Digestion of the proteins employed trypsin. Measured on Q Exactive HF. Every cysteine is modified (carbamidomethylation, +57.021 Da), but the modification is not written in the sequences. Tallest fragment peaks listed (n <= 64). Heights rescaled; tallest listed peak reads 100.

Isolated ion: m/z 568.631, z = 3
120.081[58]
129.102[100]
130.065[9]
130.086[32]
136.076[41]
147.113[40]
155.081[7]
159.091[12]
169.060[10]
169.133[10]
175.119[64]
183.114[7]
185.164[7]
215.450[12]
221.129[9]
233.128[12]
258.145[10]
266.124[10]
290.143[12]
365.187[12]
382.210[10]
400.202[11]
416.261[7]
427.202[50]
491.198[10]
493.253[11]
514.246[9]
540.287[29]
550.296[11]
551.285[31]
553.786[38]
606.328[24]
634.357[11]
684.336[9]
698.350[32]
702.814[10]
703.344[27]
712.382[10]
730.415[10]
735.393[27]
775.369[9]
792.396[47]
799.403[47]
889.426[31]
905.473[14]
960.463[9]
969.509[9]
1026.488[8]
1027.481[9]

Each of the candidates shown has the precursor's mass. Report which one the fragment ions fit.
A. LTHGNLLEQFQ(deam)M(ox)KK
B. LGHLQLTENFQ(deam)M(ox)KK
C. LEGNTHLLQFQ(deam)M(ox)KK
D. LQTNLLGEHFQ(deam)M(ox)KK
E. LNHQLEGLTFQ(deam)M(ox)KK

Selected: E, LNHQLEGLTFQ(deam)M(ox)KK. Matched fragment ions of the b and y series: 3 for A, 3 for B, 3 for C, 3 for D and 12 for E.

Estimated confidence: 0.90
Peak assignments: 120.081 imm F, 129.102 y1-18, 130.086 y1-17, 147.113 y1, 365.187 b3, 400.202 y6(2+), 493.253 b4, 551.285 y4, 606.328 b5, 634.357 y5-64, 698.350 y5, 735.393 b6, 775.369 b7-17, 792.396 b7, 799.403 y6, 905.473 b8, 969.509 y8